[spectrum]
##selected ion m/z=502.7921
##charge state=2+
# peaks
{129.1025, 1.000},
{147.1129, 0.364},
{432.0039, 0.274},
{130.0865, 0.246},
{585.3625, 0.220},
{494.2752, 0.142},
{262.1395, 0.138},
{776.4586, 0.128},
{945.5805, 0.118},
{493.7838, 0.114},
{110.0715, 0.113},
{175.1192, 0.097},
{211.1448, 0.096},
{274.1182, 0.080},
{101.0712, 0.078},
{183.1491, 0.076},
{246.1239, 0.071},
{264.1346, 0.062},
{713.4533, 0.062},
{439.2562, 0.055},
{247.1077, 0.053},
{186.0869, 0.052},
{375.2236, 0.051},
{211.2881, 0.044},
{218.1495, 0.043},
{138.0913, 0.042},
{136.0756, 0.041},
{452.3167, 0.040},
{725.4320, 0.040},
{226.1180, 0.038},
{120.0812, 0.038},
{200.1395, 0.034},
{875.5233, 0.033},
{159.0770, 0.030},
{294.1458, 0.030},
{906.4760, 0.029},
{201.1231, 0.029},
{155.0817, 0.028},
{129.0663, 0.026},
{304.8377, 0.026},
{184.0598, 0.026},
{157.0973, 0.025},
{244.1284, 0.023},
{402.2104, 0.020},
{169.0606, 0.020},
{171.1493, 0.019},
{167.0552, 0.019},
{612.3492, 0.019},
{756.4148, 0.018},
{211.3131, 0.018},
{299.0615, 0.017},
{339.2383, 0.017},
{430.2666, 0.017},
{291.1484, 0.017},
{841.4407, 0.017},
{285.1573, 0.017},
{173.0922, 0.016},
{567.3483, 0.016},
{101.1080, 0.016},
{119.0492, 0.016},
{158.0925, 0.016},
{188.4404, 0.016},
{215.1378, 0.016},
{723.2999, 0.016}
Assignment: QYKPLLDK, 0.98
Calculated mass: 1003.5702 Da
Precursor mass error: -0.6 ppm
Cleavages seen: 5 of 7
Matched peaks: 101.0712 = a1, 101.1080 = immonium K, 129.1025 = y1-H2O, 130.0865 = y1-NH3, 136.0756 = immonium Y, 147.1129 = y1, 244.1284 = y2-H2O, 262.1395 = y2, 264.1346 = a2, 274.1182 = b2-H2O, 339.2383 = int KPL, 375.2236 = y3, 402.2104 = b3-H2O, 439.2562 = int PLLD, 493.7838 = p-H2O²⁺, 494.2752 = p-NH3²⁺, 567.3483 = y5-H2O, 585.3625 = y5, 612.3492 = b5-H2O, 713.4533 = y6, 725.4320 = b6-H2O, 841.4407 = b7-NH3

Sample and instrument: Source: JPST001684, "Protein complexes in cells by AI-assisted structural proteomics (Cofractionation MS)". Sample: Bacillus subtilis subsp. subtilis str. 168. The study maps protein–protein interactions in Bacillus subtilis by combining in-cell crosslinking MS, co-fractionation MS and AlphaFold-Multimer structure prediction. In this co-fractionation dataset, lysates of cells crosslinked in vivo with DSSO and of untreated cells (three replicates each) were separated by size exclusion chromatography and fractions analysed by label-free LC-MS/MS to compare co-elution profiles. Conditions of this sample: strain: 168. The proteins underwent trypsin digestion. The instrument was Q Exactive.